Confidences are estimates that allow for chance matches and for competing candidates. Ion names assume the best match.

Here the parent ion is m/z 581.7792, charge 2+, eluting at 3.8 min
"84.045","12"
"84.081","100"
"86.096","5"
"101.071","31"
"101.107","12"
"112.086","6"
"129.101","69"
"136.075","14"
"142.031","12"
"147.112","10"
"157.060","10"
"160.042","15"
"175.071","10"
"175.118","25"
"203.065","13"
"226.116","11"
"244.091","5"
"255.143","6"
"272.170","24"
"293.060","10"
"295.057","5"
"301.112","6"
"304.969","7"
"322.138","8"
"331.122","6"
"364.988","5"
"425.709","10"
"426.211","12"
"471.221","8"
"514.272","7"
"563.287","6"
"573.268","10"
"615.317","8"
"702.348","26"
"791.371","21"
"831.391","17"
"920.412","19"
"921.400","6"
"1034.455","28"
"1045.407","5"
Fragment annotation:
- 175.12: y1
- 563.29: y5
- 791.37: y8
- 920.41: y9
- 1034.46: y10
- 226.12: b2-NH3
- 101.11: a1
- 573.27: precursor-NH3^2
- 244.09: internal EGG
- 301.11: internal NEG
- 84.05: immonium E-H2O
- 84.08: immonium K-NH3
- 112.09: immonium R-NH3
- 136.08: immonium Y
Proposed sequence: KNEGGNGPAYR - 99%
Modified residues: none; Chemical formula: C48H75N17O17; Matched intensity: 45%; Bond coverage: 5 of 10; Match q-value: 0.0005; From protein: Uncharacterized protein (NITMOv2_4282, A0A0K2GIG8); Position in protein: 180-190; Measured neutral mass: 1161.544 Da; Stretches of unproven order: G4-N6, G7-Y10

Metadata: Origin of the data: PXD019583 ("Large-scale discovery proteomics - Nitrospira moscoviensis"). organism=Nitrospira moscoviensis. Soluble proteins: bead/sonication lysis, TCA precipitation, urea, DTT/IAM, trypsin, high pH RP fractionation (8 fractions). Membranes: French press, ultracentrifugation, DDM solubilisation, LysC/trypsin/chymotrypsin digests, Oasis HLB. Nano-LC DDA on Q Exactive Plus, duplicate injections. Sample details: run type: fraction series; strain: M-1; genome: NZ_CP011801.1; material: cells; medium: NOB mineral salts medium with nitrite; setting: membrane bioreactor, steady state; extract: soluble protein fraction, high pH reversed-phase fractionated; fraction: high pH fraction 1. The proteins were cleaved with trypsin.